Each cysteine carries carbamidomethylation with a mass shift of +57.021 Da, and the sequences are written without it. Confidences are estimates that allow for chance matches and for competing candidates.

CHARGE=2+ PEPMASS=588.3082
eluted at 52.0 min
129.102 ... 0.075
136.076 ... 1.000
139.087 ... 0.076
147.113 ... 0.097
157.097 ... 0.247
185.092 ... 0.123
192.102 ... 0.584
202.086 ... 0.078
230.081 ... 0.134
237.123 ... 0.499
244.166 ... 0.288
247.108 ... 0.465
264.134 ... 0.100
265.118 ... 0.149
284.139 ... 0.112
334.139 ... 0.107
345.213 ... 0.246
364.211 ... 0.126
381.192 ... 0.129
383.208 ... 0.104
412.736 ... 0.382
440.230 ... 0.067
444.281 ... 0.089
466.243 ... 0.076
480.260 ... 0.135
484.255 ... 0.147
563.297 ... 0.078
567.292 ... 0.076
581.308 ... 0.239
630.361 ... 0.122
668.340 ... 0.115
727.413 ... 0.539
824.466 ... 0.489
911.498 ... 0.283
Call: YTSPPWVTPK
P(correct): 0.99
Alternative assignments: none found
Modifications: none; Chemical formula: C57H82N12O15; Error: -0.4 ppm; Intensity explained: 82%; Protein's organism: Homo sapiens; Order not fixed by the main ion series: Y1-T2
Matched peaks:
mz,ion
136.076,Imm-Y
727.413,y6
237.123,a2
824.466,y7
247.108,b2-H2O
412.736,y7^2
244.166,y2
911.498,y8
157.097,internal-SP-CO
345.213,y3
581.308,internal-PPWVT
265.118,b2
484.255,internal-PWVT
480.260,internal-PPWV
381.192,internal-PPW
364.211,y6^2
185.092,internal-SP
630.361,y5
284.139,internal-PW
334.139,b3-H2O
383.208,internal-PWV
147.113,y1
444.281,y4
129.102,y1-H2O

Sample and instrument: Origin (species): Homo sapiens. Conditions of this sample: clinical group: histologically normal; time: adult; material: testis; extract: basic reversed-phase peptide fractionation; method: basic reversed-phase fractionation, LTQ Orbitrap Elite; fraction: 16. Enzyme used for proteolysis: trypsin. Fragmentation mode: HCD.